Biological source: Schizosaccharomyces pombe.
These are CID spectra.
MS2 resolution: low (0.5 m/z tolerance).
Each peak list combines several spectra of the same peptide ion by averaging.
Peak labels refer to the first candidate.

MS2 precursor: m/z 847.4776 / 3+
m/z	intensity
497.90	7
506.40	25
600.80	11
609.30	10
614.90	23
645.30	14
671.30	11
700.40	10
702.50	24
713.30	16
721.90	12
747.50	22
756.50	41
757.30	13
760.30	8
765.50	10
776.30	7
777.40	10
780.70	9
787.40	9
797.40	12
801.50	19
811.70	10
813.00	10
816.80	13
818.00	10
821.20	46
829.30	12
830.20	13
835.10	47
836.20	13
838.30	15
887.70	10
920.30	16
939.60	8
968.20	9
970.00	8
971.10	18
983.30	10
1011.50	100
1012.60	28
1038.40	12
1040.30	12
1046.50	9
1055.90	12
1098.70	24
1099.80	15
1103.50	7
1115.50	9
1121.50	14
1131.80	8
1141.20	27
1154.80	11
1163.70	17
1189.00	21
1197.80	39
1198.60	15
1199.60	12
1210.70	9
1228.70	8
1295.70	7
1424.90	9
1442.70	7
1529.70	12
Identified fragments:
y9²⁺: 506.40
y11²⁺: 600.80
b11²⁺: 614.90
b6: 645.30
b12²⁺: 671.30
y6: 702.50
b13²⁺: 721.90
b14-H2O²⁺: 756.50
b7: 760.30
b14²⁺: 765.50
y14²⁺: 777.40
y7: 801.50
b17²⁺: 920.30
y9: 1011.50
y9 13C: 1012.60
y19²⁺: 1055.90
y10: 1098.70
y10 13C: 1099.80
b10: 1115.50
b21²⁺: 1141.20
y21²⁺: 1163.70
b22²⁺: 1197.80
b11: 1228.70
y12-NH3: 1295.70
b13: 1442.70
b14: 1529.70
Peptide matches:
- TLSETIDNLQLLTSPIVTNQVLK, probability 0.99
Theoretical neutral mass: 2539.4109 Da; Residues the ladder does not order: T1-L2, S3-E4, T5-I6, N8-L9, P15-I16, T18-V21